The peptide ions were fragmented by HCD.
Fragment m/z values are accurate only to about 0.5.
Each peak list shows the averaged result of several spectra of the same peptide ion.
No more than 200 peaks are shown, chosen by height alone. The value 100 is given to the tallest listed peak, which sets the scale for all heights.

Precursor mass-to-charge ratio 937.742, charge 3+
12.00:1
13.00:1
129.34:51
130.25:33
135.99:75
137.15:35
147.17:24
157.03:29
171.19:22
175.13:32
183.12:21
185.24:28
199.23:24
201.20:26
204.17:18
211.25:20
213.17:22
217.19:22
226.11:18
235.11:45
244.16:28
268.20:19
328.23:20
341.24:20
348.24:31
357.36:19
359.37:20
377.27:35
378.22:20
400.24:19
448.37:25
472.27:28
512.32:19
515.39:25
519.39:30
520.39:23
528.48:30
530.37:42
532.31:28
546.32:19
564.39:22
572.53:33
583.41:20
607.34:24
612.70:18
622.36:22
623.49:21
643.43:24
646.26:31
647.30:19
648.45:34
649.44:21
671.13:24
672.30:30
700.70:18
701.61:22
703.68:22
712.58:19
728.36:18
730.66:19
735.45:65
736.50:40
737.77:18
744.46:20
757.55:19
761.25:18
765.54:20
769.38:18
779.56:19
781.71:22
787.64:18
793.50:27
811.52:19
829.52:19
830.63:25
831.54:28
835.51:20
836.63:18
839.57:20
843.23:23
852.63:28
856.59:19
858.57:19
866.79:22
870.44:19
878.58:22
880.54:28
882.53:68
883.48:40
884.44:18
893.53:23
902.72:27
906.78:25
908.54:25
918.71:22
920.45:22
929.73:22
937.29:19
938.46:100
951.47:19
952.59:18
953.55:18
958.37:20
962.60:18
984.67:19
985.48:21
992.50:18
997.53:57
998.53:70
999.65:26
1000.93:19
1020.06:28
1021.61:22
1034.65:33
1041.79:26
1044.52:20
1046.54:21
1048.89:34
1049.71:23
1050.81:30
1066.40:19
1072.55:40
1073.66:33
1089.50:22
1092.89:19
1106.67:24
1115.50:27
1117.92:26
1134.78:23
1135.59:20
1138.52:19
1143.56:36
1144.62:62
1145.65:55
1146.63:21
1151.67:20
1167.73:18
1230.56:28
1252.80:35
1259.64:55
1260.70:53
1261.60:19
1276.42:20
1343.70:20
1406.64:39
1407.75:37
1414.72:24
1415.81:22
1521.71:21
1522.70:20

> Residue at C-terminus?
Residue: arginine (R).

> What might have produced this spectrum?
SDGNRPTTNEAFDFDFDFSEAATTR 0.99

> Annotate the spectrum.
y8 = 882.53 | y7 = 735.45 | y10 = 1144.62 | y9 = 997.53 | y10 isotope = 1145.65 | y11 = 1259.64 | y11 isotope = 1260.70 | b5 = 530.37 | b10 = 1072.55 | y7 isotope = 736.50 | y8 isotope = 883.48 | y12 = 1406.64 | y12 isotope = 1407.75 | b11 = 1143.56 | y3 = 377.27 | y6 = 648.45 | b11++ = 572.53 | b10 isotope = 1073.66 | y1 or a2 = 175.13 | b12++ = 646.26 | y5 = 519.39 | b9++ = 472.27 | y4 = 448.37 | y13 = 1521.71 | y13 isotope = 1522.70 | a10 = 1044.52 | y15++ = 870.44 | b8-H2O = 811.52 | b5-H2O = 512.32 | b8 = 829.52 | b7 = 728.36